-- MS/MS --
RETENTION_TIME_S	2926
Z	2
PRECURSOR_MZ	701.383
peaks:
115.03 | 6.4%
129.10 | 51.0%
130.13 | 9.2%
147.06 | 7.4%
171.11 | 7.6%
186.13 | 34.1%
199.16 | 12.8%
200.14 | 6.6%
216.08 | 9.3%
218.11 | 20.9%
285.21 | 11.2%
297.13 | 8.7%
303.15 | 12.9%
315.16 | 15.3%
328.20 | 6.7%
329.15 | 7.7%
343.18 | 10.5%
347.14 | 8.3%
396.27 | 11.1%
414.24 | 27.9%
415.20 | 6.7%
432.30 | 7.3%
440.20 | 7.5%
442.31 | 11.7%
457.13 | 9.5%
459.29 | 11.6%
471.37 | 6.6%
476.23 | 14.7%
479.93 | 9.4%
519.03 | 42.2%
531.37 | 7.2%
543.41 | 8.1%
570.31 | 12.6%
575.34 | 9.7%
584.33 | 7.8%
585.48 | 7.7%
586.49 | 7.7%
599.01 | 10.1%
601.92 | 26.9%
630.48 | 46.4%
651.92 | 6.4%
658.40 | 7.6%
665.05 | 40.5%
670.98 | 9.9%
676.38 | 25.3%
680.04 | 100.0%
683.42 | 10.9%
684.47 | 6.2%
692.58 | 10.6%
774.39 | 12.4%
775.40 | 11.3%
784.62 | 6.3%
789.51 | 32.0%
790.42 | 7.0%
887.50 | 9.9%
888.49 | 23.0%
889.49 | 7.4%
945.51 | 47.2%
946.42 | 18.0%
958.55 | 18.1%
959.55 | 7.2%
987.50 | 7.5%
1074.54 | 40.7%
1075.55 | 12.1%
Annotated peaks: {"a1": 115.03, "y1-H2O": 129.10, "y1": 147.06, "y2": 218.11, "b3": 328.20, "y3-H2O": 329.15, "y3": 347.14, "b8^2": 414.24, "b4-NH3": 440.20, "b4": 457.13, "y4-NH3": 459.29, "y4": 476.23, "y5": 575.34, "y11^2": 601.92, "y12^2": 630.48, "y6-H2O": 658.40, "y6": 676.38, "parent-H2O^2": 692.58, "y7": 789.51, "y7+i": 790.42, "y8": 888.49, "y8+i": 889.49, "y9": 945.51, "y9+i": 946.42, "y10": 1074.54, "y10+i": 1075.55}
Rank 1: [Carbamyl]-VGKEGVITVEEAK, strong
Modified residues: carbamylation on the N-terminus
Molecular formula: C60H104N16O22

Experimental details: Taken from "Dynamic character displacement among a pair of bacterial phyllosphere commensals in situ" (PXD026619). The study covers Rhizobium sp. Leaf68 and Sphingomonas sp. Leaf257. Protease: trypsin. For these measurements the instrument was Orbitrap Fusion and fragmentation was done by HCD. Fragment m/z values are accurate only to about 0.5.